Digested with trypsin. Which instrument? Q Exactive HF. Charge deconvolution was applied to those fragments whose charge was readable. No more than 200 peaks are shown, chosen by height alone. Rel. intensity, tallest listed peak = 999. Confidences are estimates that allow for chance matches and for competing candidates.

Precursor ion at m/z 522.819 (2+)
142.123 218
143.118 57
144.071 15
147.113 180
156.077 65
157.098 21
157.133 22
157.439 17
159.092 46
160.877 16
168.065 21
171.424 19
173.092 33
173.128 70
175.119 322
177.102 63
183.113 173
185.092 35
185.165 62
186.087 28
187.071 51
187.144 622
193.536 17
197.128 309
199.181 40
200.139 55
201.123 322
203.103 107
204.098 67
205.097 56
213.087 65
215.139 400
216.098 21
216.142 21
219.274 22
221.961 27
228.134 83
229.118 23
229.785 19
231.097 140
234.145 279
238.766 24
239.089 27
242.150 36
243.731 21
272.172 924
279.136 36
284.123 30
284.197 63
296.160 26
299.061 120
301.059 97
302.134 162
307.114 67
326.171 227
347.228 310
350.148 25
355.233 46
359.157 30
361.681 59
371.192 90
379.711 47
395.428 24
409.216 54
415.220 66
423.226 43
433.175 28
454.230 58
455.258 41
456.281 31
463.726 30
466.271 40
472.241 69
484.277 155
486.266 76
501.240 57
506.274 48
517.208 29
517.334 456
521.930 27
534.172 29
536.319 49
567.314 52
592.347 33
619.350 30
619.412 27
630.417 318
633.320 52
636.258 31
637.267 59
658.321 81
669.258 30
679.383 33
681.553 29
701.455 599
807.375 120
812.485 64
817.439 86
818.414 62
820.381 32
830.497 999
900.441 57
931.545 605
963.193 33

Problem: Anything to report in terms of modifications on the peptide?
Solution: No modifications to list.

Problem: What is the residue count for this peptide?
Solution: It contains 10 residues.

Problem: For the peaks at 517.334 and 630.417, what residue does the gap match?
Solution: Peak-to-peak difference 113.083; matches leucine or isoleucine (L/I), residue mass 113.084.

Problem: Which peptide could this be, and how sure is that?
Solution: ITEAIGIISK (confident)

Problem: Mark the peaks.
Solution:
m/z 147.113: y(1)
m/z 234.145: y(2)
m/z 347.228: y(3)
m/z 517.334: y(5)
m/z 630.417: y(6)
m/z 701.455: y(7)
m/z 830.497: y(8)
m/z 931.545: y(9)
m/z 466.271: y(9)^2
m/z 215.139: b(2)
m/z 415.220: b(4)
m/z 812.485: y(8)-H2O
m/z 197.128: b(2)-H2O
m/z 326.171: b(3)-H2O
m/z 567.314: b(6)-H2O
m/z 187.144: a(2)
m/z 173.128: internal IS-CO
m/z 183.113: internal IS-H2O
m/z 201.123: internal IS
m/z 203.103: internal TE-CO
m/z 213.087: internal TE-H2O
m/z 231.097: internal TE
m/z 242.150: internal AIG
m/z 284.123: internal TEA-H2O
m/z 284.197: internal IGI
m/z 302.134: internal TEA
m/z 355.233: internal AIGI
m/z 371.192: internal EAIG
m/z 216.142: b(2) M+1